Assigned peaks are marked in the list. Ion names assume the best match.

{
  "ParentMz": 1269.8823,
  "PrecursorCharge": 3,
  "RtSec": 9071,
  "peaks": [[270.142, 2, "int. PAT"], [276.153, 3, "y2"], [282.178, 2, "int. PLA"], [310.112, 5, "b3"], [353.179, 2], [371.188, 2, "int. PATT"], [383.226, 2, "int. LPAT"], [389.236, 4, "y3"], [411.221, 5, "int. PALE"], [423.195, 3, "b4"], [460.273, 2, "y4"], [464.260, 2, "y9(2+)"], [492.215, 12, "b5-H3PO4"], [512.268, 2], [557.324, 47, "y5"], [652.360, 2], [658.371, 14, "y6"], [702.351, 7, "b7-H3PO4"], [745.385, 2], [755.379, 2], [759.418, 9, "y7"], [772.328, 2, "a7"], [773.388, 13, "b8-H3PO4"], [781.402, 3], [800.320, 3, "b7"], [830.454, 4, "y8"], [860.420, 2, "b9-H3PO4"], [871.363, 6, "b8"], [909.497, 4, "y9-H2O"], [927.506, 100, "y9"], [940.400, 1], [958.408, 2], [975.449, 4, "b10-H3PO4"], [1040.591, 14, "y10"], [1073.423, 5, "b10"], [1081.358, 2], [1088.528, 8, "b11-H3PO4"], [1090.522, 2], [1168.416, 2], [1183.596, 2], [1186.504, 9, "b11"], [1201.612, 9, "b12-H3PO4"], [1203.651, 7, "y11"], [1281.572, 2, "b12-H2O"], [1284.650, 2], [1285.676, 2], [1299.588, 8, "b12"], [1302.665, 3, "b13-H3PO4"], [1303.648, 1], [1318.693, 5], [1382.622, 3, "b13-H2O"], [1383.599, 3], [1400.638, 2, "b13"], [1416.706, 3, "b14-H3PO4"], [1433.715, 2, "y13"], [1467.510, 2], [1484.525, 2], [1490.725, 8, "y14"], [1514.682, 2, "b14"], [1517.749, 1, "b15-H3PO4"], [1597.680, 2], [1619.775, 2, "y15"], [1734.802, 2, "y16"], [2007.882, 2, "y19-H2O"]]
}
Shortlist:
#1 GHDLS(ph)PLASDILTNTS(ph)GSM(ox)DEGDDYLPATTPALEK: 0.50
#2 GHDLS(ph)PLASDILTNTSGS(ph)M(ox)DEGDDYLPATTPALEK: 0.45
The fragments leave the site open.
Measured neutral mass: 3806.625 Da

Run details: Species listed for the study: Macaca mulatta and Rattus norvegicus. The sample: material: dorsolateral prefrontal cortex; time: 25.3 years of age; age group: aged; extract: heat-stable fraction, TiO2 phosphopeptide enrichment. Proteolytic enzyme: trypsin. Source instrument: Q Exactive.